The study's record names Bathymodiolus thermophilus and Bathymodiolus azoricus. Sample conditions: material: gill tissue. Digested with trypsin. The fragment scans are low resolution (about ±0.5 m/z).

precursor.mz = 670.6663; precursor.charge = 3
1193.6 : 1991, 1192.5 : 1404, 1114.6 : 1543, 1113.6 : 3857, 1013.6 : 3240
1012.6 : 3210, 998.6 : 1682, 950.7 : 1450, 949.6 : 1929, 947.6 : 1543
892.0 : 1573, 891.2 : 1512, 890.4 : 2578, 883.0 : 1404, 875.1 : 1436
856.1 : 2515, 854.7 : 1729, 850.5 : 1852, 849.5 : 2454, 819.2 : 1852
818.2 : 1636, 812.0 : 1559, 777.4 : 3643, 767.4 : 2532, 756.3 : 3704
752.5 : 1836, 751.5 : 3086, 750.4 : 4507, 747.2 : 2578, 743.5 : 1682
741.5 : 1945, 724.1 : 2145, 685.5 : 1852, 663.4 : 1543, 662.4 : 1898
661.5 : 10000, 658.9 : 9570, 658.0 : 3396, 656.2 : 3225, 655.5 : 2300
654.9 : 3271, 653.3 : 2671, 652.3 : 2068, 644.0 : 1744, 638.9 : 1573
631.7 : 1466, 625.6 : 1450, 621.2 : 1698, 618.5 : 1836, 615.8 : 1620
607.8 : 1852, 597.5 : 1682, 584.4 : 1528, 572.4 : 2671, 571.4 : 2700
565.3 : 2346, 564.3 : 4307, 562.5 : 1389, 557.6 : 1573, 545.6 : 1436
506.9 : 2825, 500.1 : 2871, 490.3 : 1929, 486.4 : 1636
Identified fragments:
  564.3 y5
  756.3 y14²⁺
  777.4 y7
  658.0 b7
  500.1 b5
  506.9 y4
  890.4 y8
  856.1 b9 or y16²⁺
Suggested sequence: AVEVTGTPTYTINVGNMDK
Estimated probability: 0.99
Chemical formula: C86H140N22O31S | Precursor error: -0.2 ppm | Backbone bonds with an ion: 6 of 18 | Stretches of unproven order: A1-T5, G6-T7, P8-T11, N13-V14, N16-K19